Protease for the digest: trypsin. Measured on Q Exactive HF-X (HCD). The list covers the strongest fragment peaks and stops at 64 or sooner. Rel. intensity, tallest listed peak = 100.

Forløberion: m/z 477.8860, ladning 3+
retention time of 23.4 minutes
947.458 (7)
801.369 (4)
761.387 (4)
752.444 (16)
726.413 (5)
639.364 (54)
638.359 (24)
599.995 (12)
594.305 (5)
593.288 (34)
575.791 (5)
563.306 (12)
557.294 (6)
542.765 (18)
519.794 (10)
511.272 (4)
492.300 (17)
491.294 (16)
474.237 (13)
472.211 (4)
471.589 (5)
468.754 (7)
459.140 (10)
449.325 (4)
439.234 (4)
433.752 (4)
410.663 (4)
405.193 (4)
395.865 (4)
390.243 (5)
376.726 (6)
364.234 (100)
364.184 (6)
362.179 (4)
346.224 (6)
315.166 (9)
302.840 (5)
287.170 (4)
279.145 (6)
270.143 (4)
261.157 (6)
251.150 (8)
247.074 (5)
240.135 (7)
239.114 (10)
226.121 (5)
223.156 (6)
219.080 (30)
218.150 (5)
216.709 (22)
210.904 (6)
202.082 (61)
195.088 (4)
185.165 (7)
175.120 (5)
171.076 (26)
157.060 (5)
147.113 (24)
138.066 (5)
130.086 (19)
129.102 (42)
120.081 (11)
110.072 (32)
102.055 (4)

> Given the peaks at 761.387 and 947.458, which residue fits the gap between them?
A difference of 186.071 is observed; it matches tryptophan (W), residue mass 186.079.

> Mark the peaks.
147.113 y1 | 761.387 y6 | 947.458 y7 | 474.237 y7^2 | 542.765 y8^2 | 362.179 y8^3 | 593.288 y9^2 | 395.865 y9^3 | 247.074 b2 | 129.102 y1-H2O | 130.086 y1-NH3 | 219.080 a2 | 472.211 prec-NH3^3 | 102.055 Imm-E | 110.072 Imm-H

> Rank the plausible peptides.
DMTHWRQNSEK (0.99)
Another precursor seems to contribute: SNLFTSRK/2 at m/z 476.76, with 202.082 b2 | 315.166 b3 | 390.243 y3 | 491.294 y4 | 638.359 y5